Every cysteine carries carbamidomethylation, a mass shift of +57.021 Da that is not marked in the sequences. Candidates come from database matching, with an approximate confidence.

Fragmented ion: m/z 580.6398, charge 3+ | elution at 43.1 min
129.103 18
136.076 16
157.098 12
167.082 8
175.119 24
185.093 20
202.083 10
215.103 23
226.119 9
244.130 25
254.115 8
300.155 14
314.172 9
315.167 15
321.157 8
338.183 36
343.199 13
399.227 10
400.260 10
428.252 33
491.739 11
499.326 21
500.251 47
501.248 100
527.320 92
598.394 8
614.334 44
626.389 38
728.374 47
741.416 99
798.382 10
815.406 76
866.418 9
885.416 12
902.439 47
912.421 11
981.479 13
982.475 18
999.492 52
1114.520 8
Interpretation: KDAIVVDPSSNLYYR 99%
Mods: none
Molecular formula: C78H122N20O25
Theoretical neutral mass: 1738.8890 Da
Matched intensity: 92%
Protein: Cyclic nucleotide-gated channel alpha-3 (CNGA3, Q16281)
Position in protein: 156-170
Taxon: Homo sapiens
Observed mass: 1738.898 Da
Ions assigned:
129.103 18 ?
136.076 16 imm(Y)
157.098 12 internal PS-28
167.082 8 internal PS-18
175.119 24 y1
185.093 20 internal PS
202.083 10 internal SN
215.103 23 internal VD
226.119 9 b2-18
244.130 25 b2
254.115 8 ?
300.155 14 internal DAI
314.172 9 internal VVD
315.167 15 b3
321.157 8 y2-17
338.183 36 y2
343.199 13 ?
399.227 10 internal DAIV
400.260 10 ?
428.252 33 b4
491.739 11 y8-17^2+
499.326 21 a5
500.251 47 y8^2+
501.248 100 y3
527.320 92 b5
598.394 8 a6
614.334 44 y4
626.389 38 b6
728.374 47 y5
741.416 99 b7
798.382 10 y6-17
815.406 76 y6
866.418 9 ?
885.416 12 y7-17
902.439 47 y7
912.421 11 ?
981.479 13 y8-18
982.475 18 ?
999.492 52 y8
1114.520 8 y9

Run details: The sample was prepared from Homo sapiens. The peptides come from proteins digested with trypsin. MS/MS fragmentation: HCD.